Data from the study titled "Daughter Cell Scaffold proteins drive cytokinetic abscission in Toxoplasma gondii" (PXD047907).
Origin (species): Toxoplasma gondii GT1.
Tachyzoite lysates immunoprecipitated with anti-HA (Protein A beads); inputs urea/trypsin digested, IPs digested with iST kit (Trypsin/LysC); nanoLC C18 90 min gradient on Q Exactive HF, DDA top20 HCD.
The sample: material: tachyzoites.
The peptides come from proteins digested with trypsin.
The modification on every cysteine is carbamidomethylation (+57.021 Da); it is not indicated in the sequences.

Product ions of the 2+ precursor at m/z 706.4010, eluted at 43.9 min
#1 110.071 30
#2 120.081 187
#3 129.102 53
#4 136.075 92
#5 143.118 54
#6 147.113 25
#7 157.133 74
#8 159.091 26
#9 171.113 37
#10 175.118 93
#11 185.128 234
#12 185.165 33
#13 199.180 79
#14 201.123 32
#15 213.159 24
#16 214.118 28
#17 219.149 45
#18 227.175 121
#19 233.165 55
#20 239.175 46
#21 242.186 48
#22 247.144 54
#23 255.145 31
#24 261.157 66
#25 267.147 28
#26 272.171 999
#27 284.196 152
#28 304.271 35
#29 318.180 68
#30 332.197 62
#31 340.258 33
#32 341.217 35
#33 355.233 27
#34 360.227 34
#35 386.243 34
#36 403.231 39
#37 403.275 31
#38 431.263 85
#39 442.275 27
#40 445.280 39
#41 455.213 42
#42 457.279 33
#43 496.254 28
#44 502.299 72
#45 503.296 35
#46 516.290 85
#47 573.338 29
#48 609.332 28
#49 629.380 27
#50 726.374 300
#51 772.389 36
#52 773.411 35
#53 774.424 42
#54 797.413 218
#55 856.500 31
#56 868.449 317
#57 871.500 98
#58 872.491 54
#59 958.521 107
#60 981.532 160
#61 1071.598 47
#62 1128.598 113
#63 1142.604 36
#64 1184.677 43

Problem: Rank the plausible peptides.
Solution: LAVFLAAPLEDPR, confident

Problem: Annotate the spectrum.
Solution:
175.118,y1
272.171,y2
726.374,y6
797.413,y7
868.449,y8
981.532,y9
1128.598,y10
185.128,b2
284.196,b3
431.263,b4
255.145,y2-NH3
157.133,a2
143.118,int. AV-CO
171.113,int. AV
219.149,int. VF-CO
233.165,int. FL-CO
247.144,int. VF
261.157,int. FL
318.180,int. AVF
332.197,int. FLA
360.227,int. VFL
403.231,int. FLAA
455.213,int. PLED
120.081,Imm-F

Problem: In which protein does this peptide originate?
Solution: Putative anonymous antigen-1 (TGGT1_312630, S7W1P0), residues 1233 to 1245.

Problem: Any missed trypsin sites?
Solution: No.